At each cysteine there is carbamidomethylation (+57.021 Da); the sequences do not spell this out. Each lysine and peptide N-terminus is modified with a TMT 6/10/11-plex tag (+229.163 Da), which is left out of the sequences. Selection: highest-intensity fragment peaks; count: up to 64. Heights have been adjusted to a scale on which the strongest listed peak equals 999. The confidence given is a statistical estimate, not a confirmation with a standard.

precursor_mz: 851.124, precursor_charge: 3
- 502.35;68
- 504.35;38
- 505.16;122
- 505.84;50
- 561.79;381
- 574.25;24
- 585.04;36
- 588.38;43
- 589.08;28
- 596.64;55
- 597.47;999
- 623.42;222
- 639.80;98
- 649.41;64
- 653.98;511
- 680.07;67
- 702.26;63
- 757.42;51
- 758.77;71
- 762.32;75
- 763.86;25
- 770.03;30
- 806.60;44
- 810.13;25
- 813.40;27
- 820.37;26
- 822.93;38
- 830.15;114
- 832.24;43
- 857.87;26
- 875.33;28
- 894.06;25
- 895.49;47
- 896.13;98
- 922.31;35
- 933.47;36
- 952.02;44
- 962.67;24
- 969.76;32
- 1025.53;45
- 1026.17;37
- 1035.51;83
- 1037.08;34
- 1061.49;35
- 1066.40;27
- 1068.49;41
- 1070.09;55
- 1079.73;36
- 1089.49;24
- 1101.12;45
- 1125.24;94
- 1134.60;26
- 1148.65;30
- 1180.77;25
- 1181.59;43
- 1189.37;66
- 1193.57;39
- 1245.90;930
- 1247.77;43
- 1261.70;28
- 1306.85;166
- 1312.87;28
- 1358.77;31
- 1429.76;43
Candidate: DALLDHDLALPLCLLM[+15.9949]AQQR 99%
Mods: oxidation on M16
Molecular formula: C108[13C]4H188N29[15N]O33S2
Backbone bonds with an ion: 12 of 19
From protein: THO complex subunit 2 (THOC2, Q8NI27)
Protein positions: 731-750
Residues the ladder does not order: D1-D5, H6-D7, C13-L14, A17-Q18
Fragment ions:
ion	m/z
b9²⁺	597.47
y10	1245.90
b10²⁺	653.98
b8²⁺	561.79
y10²⁺	623.42
b10	1306.85
b7²⁺	505.16
b18²⁺	1125.24
y8	1035.51
y6	762.32
y4	502.35
y11²⁺	680.07
b19²⁺	1189.37
y5	649.41
b5	757.42
y12	1429.76
b9	1193.57
y11	1358.77
y9	1148.65

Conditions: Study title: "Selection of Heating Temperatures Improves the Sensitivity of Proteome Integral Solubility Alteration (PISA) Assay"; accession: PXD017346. The sample was prepared from Homo sapiens. Conditions of this sample: material: cell line lysate. Digest: trypsin. These are CID spectra acquired on Orbitrap Fusion. Fragments were measured at unit resolution, so match them within 0.5 m/z.